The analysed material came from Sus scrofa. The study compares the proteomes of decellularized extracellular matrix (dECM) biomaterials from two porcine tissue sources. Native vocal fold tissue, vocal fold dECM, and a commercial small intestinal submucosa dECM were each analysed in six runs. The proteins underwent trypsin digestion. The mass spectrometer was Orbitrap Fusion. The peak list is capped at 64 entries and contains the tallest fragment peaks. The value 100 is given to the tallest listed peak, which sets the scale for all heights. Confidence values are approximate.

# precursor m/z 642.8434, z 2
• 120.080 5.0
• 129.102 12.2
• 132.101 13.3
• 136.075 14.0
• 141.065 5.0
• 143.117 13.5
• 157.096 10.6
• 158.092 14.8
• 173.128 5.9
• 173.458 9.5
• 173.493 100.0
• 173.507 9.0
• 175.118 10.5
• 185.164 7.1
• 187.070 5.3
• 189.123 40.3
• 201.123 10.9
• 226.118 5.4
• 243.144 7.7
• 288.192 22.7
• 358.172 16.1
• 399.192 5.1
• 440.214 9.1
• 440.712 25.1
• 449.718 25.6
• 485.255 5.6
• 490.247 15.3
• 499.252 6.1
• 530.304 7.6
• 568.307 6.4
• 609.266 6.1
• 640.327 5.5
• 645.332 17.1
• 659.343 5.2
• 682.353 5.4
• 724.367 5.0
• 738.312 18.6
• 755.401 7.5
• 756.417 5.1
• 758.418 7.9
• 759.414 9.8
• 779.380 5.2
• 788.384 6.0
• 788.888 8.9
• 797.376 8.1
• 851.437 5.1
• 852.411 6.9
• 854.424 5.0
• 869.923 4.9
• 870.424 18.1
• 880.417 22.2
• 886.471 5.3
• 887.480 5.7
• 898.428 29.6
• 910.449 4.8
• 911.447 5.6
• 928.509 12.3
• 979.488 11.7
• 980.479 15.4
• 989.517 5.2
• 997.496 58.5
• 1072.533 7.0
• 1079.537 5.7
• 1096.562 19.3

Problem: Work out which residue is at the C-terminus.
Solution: Leucine or isoleucine, written L/I.

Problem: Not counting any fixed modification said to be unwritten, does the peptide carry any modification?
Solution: Nope.

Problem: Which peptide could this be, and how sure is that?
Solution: NKDPLNDTVVGL
Confidence: 99%

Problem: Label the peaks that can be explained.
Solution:
129.10 int. VG-CO
132.10 y(1)
157.10 int. VG
173.13 int. TV-CO
189.12 y(2)
201.12 int. TV
226.12 b(2)-NH3
243.14 b(2)
288.19 y(3)
358.17 b(3)
399.19 b(7) 2+
440.21 int. DPLN
440.71 b(8)-H2O 2+
449.72 b(8) 2+
490.25 b(9)-H2O 2+
499.25 b(9) 2+
568.31 b(5)
640.33 int. PLNDTV
682.35 b(6)
797.38 b(7)
880.42 b(8)-H2O
898.43 b(8)
979.49 b(9)-H2O
980.48 b(9)-NH3
997.50 b(9)
1079.54 b(10)-NH3
1096.56 b(10)

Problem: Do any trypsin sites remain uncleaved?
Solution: 1, on the C-terminal side of K2.

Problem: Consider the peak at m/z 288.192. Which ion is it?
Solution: m/z 288.192 is y(3): the last 3 residues (VGL), charge 1+.